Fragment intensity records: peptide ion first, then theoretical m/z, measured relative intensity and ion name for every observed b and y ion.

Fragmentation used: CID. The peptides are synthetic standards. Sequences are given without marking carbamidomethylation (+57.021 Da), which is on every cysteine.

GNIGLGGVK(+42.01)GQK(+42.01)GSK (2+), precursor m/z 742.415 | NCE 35
285.156 0.03 b3
291.166 0.10 y3
342.177 0.04 b4
408.732 0.02 y7++
455.261 0.14 b5
461.272 0.16 y4
512.283 0.05 b6
515.288 0.04 y10++
569.304 0.03 b7
571.830 0.10 y11++
589.330 0.05 y5
600.341 0.33 y12++
646.352 0.72 y6
656.883 0.36 y13++
668.373 0.14 b8
669.362 0.04 b14++
713.904 0.02 y14++
816.457 0.63 y7
838.478 0.27 b9
895.500 0.04 b10
915.526 0.11 y8
972.547 0.39 y9
1023.558 0.08 b11
1029.569 1.00 y10
1142.653 0.11 y11
1193.664 0.18 b12
1199.674 0.19 y12
1250.685 0.04 b13
1337.717 0.06 b14

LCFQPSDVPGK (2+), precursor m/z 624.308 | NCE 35
204.134 0.03 y2
274.122 0.35 b2
301.187 0.54 y3
400.255 0.14 y4
421.190 0.12 b3
487.751 0.02 y9++
515.282 0.02 y5
549.249 0.37 b4
567.766 0.10 y10++
602.314 0.03 y6
699.367 1.00 y7
733.334 0.01 b6
827.426 0.17 y8
848.361 0.13 b7
947.429 0.72 b8
974.494 0.79 y9
1044.482 0.02 b9
1101.503 0.02 b10

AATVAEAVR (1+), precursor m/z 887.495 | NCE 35
274.187 0.03 y2
343.198 0.16 b4
345.224 1.00 y3
414.235 0.18 b5
474.267 0.11 y4
543.277 0.26 b6
545.304 0.13 y5
614.314 0.47 b7
644.373 0.35 y6
713.383 0.16 b8
745.420 0.27 y7
816.457 0.06 y8

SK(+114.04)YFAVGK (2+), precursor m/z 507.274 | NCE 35
204.134 0.24 y2
261.158 0.02 y5++
303.203 0.16 y3
330.177 0.23 b2
356.177 0.08 b5++
374.240 0.15 y4
434.222 0.02 b7++
463.758 0.10 y7++
493.241 0.16 b3
521.308 0.17 y5
640.309 0.08 b4
684.372 1.00 y6
711.346 0.10 b5
810.414 0.37 b6
867.436 0.05 b7